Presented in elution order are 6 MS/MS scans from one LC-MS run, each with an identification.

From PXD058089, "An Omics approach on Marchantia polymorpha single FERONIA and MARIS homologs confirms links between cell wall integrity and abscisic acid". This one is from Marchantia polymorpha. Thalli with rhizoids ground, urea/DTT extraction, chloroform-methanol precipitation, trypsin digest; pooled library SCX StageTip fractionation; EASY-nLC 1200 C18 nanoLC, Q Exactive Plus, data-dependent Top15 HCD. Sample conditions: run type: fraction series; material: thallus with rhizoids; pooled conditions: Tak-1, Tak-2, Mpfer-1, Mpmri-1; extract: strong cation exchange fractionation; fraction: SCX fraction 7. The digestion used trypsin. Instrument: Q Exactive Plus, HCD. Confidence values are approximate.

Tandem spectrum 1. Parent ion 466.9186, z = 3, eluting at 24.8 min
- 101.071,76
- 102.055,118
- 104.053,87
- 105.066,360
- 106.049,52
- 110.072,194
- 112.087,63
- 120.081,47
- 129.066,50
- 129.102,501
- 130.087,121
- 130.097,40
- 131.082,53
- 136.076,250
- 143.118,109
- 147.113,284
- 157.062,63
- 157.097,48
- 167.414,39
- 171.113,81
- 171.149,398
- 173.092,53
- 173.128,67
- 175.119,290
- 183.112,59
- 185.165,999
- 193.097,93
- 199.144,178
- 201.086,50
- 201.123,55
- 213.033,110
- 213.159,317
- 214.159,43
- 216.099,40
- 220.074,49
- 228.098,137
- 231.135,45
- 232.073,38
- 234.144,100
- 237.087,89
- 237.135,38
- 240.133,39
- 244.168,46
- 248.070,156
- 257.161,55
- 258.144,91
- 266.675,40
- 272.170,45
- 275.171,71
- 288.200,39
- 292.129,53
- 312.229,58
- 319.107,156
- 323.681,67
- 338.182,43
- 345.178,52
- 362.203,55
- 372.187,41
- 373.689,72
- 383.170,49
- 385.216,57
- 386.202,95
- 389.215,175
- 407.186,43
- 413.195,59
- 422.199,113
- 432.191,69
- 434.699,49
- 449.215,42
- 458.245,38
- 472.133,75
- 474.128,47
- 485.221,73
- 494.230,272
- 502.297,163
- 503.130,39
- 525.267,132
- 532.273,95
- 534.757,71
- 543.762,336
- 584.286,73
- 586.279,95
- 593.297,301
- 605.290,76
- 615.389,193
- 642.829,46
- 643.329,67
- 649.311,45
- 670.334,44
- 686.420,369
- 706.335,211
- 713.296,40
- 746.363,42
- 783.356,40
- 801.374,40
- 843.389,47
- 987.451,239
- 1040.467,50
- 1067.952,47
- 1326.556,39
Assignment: LVVVGSHTSDQQK selected as M+1 (almost certain)
Peak annotations: a2 = 185.165 | y1-H2O = 129.102 | y10 2+ = 543.762 | b2 = 213.159 | y11 2+ = 593.297 | y1 = 147.113 | y9 2+ = 494.230 | y9 = 987.451 | y6 = 706.335 | Imm-H = 110.072 | y1-NH3 = 130.087 | y7 2+ = 422.199 | y3-NH3 = 386.202 | y2-NH3 = 258.144 | Imm-Q = 101.071 | y5 = 605.290 | y11-H2O 2+ = 584.286 | y9-H2O 2+ = 485.221 | y2 = 275.171 | y10-H2O 2+ = 534.757 | y12 2+ M+1 = 643.329 | y7-H2O 2+ = 413.195 | b3 = 312.229 | y3-H2O = 385.216 | y2-H2O = 257.161 | internal GSHT = 383.170 | y7 = 843.389 | y12 2+ = 642.829

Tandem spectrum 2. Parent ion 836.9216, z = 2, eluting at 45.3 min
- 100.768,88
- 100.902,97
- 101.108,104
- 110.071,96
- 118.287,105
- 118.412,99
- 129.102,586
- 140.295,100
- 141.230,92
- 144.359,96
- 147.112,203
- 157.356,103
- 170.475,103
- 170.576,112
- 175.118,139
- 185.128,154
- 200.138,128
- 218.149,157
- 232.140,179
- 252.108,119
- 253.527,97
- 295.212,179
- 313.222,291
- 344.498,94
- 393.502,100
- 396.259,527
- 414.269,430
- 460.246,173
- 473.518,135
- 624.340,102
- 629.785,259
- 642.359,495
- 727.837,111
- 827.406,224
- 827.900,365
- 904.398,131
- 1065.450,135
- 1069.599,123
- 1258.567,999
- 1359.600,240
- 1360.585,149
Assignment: KALTPEQWEEQNAK selected as M+1 (highly likely)
Peak annotations: y10 = 1258.567 | y1-H2O = 129.102 | b4-H2O = 396.259 | b4 = 414.269 | precursor-NH3 2+ = 827.900 | b3 = 313.222 | y10 2+ = 629.785 | y11 = 1359.600 | precursor-H2O 2+ = 827.406 | y1 = 147.112 | b3-H2O = 295.212 | y4 = 460.246 | y2 = 218.149 | internal AL = 185.128 | y7 = 904.398 | b2 = 200.138 | b12 2+ = 727.837 | a1 = 101.108

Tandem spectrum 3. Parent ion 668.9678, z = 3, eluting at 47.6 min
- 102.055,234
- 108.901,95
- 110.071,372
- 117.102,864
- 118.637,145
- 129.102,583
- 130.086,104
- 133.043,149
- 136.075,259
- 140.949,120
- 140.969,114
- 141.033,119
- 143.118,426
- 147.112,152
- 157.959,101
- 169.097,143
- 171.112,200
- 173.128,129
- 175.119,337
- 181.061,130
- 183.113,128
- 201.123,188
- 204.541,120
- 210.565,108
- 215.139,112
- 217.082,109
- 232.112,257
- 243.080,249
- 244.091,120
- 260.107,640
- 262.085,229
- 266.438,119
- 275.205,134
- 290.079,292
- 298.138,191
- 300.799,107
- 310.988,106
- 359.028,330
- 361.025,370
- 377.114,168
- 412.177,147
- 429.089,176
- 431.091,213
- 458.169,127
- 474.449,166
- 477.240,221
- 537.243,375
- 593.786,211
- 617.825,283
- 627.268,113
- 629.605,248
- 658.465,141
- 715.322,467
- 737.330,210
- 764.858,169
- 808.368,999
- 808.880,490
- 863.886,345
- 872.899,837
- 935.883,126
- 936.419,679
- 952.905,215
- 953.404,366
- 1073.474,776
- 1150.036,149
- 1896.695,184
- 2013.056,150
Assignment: VC(+57.02)ESVNEIHQAEMSGASR selected as M+1 (almost certain)
Peak annotations: y8 = 808.368 | y16 2+ = 872.899 | y10 = 1073.474 | y9 = 936.419 | b2 = 260.107 | y13 2+ = 715.322 | y10 2+ = 537.243 | Imm-H = 110.071 | y17 2+ M+1 = 953.404 | y16-H2O 2+ = 863.886 | y1 = 175.119 | internal C(+57.02)E = 290.079 | a2 = 232.112 | Imm-E = 102.055 | internal C(+57.02)E-CO = 262.085 | y5 = 477.240 | y17 2+ = 952.905 | y11 2+ = 593.786 | y7 = 737.330 | y14 2+ = 764.858 | internal C(+57.02)ES = 377.114 | Imm-C(cam) = 133.043 | b4-H2O = 458.169 | internal NE = 244.091 | internal ES = 217.082

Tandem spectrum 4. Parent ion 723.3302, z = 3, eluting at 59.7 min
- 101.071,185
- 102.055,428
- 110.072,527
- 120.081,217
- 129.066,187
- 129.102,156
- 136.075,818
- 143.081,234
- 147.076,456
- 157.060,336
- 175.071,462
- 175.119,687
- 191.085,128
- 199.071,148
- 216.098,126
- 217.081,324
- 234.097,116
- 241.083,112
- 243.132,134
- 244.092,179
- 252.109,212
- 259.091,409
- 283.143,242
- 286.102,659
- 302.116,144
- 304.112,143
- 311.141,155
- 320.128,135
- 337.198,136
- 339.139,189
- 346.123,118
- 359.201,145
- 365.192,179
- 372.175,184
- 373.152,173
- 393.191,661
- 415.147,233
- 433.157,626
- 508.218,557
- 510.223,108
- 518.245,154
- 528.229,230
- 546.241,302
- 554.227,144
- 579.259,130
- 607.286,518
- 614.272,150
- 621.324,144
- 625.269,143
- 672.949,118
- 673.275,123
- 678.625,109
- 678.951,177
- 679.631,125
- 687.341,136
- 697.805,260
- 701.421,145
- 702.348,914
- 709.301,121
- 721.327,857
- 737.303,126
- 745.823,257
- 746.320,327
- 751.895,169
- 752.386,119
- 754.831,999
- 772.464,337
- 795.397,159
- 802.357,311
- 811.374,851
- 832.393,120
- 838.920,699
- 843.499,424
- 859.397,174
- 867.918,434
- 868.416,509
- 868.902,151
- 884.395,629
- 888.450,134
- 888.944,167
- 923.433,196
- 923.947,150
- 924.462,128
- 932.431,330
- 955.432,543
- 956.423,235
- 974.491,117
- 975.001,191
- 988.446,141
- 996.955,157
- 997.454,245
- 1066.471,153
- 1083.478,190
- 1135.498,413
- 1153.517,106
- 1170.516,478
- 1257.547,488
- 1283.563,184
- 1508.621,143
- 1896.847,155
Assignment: SSEELIGGHSSQAYNVDSMR selected as M+1 (almost certain)
Peak annotations: y14 2+ = 754.831 | y6 = 721.327 | y15 2+ = 811.374 | Imm-Y = 136.075 | y1 = 175.119 | y3 = 393.191 | b3-H2O = 286.102 | y7 = 884.395 | b4 = 433.157 | y4 = 508.218 | y8 = 955.432 | Imm-H = 110.072 | y5 = 607.286 | y16 2+ M+1 = 868.416 | y11 = 1257.547 | y10 = 1170.516 | b2 = 175.071 | a2 = 147.076 | y16 2+ = 867.918 | Imm-E = 102.055 | internal EE = 259.091 | b2-H2O = 157.060 | y17 2+ = 932.431 | y14-NH3 2+ = 746.320 | internal SE = 217.081 | y15-H2O 2+ = 802.357 | b5 = 546.241 | y12 2+ = 697.805 | y14-H2O 2+ = 745.823 | b10 = 997.454 | b4-H2O = 415.147 | b5-H2O = 528.229 | internal GGH = 252.109 | y17-H2O 2+ = 923.433 | y9 = 1083.478 | internal GGHS = 339.139 | Imm-Q = 101.071 | internal EEL = 372.175 | b13 = 1283.563 | internal IGGH = 365.192 | y16-NH3 2+ = 859.397 | y18 2+ = 996.955 | a5 = 518.245 | b11-H2O = 1066.471 | internal SE-H2O = 199.071 | b3 = 304.112 | y18-NH3 2+ = 988.446 | internal EL = 243.132 | internal SQ = 216.098 | internal SEE = 346.123 | internal EE-H2O = 241.083

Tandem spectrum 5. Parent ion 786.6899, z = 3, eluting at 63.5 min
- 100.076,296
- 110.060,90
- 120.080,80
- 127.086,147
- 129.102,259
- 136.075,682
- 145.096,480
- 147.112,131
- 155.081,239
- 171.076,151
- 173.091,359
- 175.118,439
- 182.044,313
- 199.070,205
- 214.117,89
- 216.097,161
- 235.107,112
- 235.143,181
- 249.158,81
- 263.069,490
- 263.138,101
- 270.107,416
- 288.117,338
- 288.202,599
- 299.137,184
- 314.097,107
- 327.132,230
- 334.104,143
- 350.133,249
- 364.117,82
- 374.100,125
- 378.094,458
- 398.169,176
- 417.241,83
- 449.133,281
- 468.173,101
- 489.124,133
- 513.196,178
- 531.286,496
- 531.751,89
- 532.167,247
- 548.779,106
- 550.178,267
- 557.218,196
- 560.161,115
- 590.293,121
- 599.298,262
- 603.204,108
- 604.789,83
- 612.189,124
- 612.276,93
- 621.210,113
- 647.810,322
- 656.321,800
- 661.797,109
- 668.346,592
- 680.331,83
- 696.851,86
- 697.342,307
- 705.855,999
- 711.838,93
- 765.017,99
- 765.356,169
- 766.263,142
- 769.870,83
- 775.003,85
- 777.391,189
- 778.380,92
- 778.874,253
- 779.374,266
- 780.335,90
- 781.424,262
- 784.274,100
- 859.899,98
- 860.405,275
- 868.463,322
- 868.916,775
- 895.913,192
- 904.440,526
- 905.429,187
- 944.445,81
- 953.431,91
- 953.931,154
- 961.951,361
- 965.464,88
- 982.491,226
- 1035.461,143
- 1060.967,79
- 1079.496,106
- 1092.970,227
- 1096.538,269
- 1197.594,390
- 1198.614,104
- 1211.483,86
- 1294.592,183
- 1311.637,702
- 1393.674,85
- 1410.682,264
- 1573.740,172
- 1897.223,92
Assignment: ATDM(+15.99)DAYYVNTNNSLHNELR selected as M+1 (almost certain)
Peak annotations: y12 2+ = 705.855 | y11 2+ = 656.321 | y14 2+ = 868.916 | y11 = 1311.637 | Imm-Y = 136.075 | y2 = 288.202 | y5 = 668.346 | y15 2+ = 904.440 | y4 = 531.286 | internal DM(+15.99) = 263.069 | a2 = 145.096 | internal DM(+15.99)D = 378.094 | y1 = 175.118 | b3-H2O = 270.107 | y10 = 1197.594 | y16 2+ = 961.951 | b2 = 173.091 | b3 = 288.117 | y11-NH3 2+ = 647.810 | y7 = 868.463 | y12-NH3 2+ = 697.342 | internal DM(+15.99)DA = 449.133 | y14-NH3 2+ = 860.405 | y9 = 1096.538 | b5 = 550.178 | y13-NH3 2+ M+1 = 779.374 | y12 = 1410.682 | y6 = 781.424 | y10 2+ = 599.298 | y13-NH3 2+ = 778.874 | internal DAY = 350.133 | b5-H2O = 532.167 | b2-H2O = 155.081 | internal YY = 327.132 | y18 2+ = 1092.970 | y8 = 982.491 | b6-CH4SO = 557.218 | y15-NH3 2+ = 895.913 | internal YY-CO = 299.137 | y11-NH3 = 1294.592 | internal YV-CO = 235.143 | internal DAYY = 513.196 | internal AYY = 398.169 | y13 = 1573.740 | precursor-CH4SO 3+ M+1 = 765.356 | internal NT = 216.097 | y16-NH3 2+ M+1 = 953.931 | internal M(+15.99)DA = 334.104 | y17 2+ = 1035.461 | b7-H2O = 766.263 | y10-H2O 2+ = 590.293 | b6 = 621.210 | internal AY = 235.107 | b6-H2O = 603.204 | y9 2+ = 548.779 | y9-NH3 = 1079.496 | internal YV = 263.138 | b7 = 784.274 | precursor-CH4SO 3+ = 765.017 | y14-H2O 2+ = 859.899 | y13-H2O 2+ = 778.380 | y16-NH3 2+ = 953.431 | precursor-H2O 3+ = 780.335 | internal VN = 214.117 | y8-NH3 = 965.464 | y12-H2O 2+ = 696.851 | y12-NH3 = 1393.674 | y3 = 417.241 | internal TDM(+15.99) = 364.117

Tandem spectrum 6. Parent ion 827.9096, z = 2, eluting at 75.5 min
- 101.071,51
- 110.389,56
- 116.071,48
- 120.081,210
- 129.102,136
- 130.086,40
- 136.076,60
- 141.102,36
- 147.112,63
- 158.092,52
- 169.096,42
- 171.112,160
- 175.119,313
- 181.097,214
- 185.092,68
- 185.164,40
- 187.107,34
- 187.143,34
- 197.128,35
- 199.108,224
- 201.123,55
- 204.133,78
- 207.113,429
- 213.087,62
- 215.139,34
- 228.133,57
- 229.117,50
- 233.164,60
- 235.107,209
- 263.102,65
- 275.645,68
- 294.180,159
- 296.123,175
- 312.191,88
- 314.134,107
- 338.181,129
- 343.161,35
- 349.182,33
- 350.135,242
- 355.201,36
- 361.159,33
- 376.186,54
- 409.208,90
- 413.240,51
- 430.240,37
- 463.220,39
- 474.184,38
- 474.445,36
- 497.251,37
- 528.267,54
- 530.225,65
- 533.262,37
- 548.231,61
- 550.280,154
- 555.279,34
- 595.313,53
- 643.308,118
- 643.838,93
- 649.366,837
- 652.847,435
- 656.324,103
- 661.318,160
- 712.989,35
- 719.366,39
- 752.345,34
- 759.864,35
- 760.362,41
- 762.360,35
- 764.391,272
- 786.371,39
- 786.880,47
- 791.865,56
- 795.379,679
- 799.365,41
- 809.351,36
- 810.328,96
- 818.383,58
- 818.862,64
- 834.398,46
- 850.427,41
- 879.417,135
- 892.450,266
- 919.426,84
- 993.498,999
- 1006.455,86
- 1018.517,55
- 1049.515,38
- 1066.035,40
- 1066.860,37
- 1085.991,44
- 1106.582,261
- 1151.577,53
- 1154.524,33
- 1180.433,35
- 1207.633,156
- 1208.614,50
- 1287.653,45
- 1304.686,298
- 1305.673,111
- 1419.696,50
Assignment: SFDPTITQDPTIYR selected as M+1 (almost certain)
Peak annotations: y8 = 993.498 | y5 = 649.366 | y11 2+ = 652.847 | a2 = 207.113 | y1 = 175.119 | y11 = 1304.686 | y6 = 764.391 | y7 = 892.450 | y9 = 1106.582 | b3 = 350.135 | internal PT = 199.108 | internal PT-H2O = 181.097 | Imm-F = 120.081 | b2 = 235.107 | internal DPT-H2O = 296.123 | b6 = 661.318 | internal PT-CO = 171.112 | internal PTI-H2O = 294.180 | y10 = 1207.633 | y2 = 338.181 | b6-H2O = 643.308 | internal DPT = 314.134 | internal PTITQD = 656.324 | y11-H2O 2+ = 643.838 | internal PTI = 312.191 | internal DP-CO = 185.092 | internal FD = 263.102 | b5-H2O = 530.225 | internal DP = 213.087 | b5 = 548.231 | Imm-Y = 136.076 | y10-H2O 2+ = 595.313 | y1-NH3 = 158.092 | Imm-Q = 101.071 | internal PTIT = 413.240 | y12 = 1419.696 | y11-NH3 = 1287.653 | y8 2+ = 497.251 | b7 = 762.360 | internal TI-H2O = 197.128 | internal TI = 215.139 | internal TI-CO = 187.143